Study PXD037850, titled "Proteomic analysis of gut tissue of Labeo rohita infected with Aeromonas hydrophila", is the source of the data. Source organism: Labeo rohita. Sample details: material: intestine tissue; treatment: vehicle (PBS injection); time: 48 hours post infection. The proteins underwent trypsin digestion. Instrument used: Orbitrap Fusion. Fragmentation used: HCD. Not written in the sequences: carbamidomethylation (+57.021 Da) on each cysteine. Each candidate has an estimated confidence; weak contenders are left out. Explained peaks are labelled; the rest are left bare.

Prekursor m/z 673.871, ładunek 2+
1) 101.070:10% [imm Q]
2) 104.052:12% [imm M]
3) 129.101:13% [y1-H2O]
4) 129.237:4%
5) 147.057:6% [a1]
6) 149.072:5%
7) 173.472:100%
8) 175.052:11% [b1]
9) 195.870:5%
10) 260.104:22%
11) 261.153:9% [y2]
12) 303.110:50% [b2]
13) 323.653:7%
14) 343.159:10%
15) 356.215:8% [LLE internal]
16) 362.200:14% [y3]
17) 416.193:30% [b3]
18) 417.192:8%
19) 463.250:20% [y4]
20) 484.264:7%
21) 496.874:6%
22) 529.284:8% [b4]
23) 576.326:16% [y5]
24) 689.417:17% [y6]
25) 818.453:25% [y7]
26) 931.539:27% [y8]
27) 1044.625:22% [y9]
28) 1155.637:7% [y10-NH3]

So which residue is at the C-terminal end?
K, that is, lysine.

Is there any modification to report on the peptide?
Yes. Modification entry: carbamylation on the N-terminus.

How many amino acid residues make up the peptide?
Number of residues: 11.

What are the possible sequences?
(+43.01)-MQLLEIITTNK
Certainty: strong, 90%

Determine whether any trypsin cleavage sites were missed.
None were missed.

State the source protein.
Trifunctional enzyme subunit alpha, mitochondrial (ROHU_016345, A0A498NKM0), residues 476 to 486; number of other genes with the same peptide: 1.

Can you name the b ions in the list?
b1, b2, b3 and b4.